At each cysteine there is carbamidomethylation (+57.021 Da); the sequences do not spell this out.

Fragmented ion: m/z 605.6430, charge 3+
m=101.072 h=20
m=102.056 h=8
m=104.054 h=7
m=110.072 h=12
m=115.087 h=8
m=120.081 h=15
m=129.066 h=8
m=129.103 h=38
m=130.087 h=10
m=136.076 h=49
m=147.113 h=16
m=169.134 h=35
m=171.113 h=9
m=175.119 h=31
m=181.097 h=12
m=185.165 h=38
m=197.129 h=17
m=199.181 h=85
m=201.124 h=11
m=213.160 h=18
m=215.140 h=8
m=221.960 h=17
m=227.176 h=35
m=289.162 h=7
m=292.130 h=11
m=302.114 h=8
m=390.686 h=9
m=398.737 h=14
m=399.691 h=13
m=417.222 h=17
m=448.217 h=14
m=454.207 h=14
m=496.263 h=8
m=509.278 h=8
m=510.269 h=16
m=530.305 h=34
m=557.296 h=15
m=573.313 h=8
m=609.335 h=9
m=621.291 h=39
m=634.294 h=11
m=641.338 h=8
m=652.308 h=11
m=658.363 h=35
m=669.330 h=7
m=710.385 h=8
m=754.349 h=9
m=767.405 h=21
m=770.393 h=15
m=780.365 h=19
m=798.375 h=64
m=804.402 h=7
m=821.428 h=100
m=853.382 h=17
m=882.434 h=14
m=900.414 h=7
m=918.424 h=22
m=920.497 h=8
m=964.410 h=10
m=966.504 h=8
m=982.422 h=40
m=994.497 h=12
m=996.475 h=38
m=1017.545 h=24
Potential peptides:
1. EGQ(+0.98)RPTQPVYQIQNR (65%)
2. EGQRPTQ(+0.98)PVYQIQNR (35%)
Protein match: Nonsense-mediated mRNA decay factor SMG9 (SMG9, Q9H0W8)
Species: Homo sapiens
Measured neutral mass: 1813.907 Da
Ions assigned (best match): 821.428 -> y6, 798.375 -> b7, 136.076 -> immonium Y, 658.363 -> y5, 169.134 -> int(PV-CO), 530.305 -> y4, 175.119 -> y1, 1017.545 -> y8, 101.072 -> immonium Q, 780.365 -> b7-H2O, 417.222 -> y3, 197.129 -> int(PV), 448.217 -> b8++, 454.207 -> b4-H2O, 399.691 -> b7++, 994.497 -> b9, 652.308 -> b6-H2O, 292.130 -> int(YQ), 390.686 -> b7-H2O++, 641.338 -> y5-NH3, 920.497 -> y7, 966.504 -> a9, 102.056 -> a1, 573.313 -> y9++, 509.278 -> y8++, 804.402 -> y6-NH3, 289.162 -> y2

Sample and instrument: The sample comes from Homo sapiens. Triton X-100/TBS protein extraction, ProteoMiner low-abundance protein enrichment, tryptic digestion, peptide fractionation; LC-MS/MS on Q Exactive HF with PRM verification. The sample: material: bladder tissue; method: LC-MS/MS, Q Exactive HF. The protease used was trypsin. For these spectra the fragmentation method was HCD.